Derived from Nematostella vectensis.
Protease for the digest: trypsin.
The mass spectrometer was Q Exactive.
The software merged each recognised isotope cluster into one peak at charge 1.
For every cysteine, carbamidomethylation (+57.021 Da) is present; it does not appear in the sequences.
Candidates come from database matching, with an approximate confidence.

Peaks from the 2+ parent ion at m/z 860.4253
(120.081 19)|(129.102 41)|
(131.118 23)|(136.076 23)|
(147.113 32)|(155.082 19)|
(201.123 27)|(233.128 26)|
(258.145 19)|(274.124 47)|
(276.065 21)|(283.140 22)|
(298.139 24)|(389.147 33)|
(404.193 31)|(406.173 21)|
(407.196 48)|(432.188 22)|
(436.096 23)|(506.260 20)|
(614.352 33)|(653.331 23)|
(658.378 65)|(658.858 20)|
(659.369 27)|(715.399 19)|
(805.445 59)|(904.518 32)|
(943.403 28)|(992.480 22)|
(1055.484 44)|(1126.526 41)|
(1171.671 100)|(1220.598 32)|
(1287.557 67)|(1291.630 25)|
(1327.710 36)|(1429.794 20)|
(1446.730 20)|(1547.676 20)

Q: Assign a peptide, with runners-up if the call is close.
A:
  LCDCPGLVFPSLVDK, probability 0.99

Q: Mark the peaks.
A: 120.08: imm(F) | 129.10: y1-H2O | 147.11: y1 | 274.12: b2 | 389.15: b3 | 436.10: internal-CDC | 658.38: y6 | 805.45: y7 | 904.52: y8 | 1171.67: y11 | 1446.73: y13

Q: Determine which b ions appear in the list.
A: b2 and b3.

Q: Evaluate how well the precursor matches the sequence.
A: With a calculated m/z of 860.4259, the error comes to -0.6 ppm.

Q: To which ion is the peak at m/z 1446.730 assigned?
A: Peak m/z 1446.730 -> y13: the last 13 residues (DCPGLVFPSLVDK), charge 1+.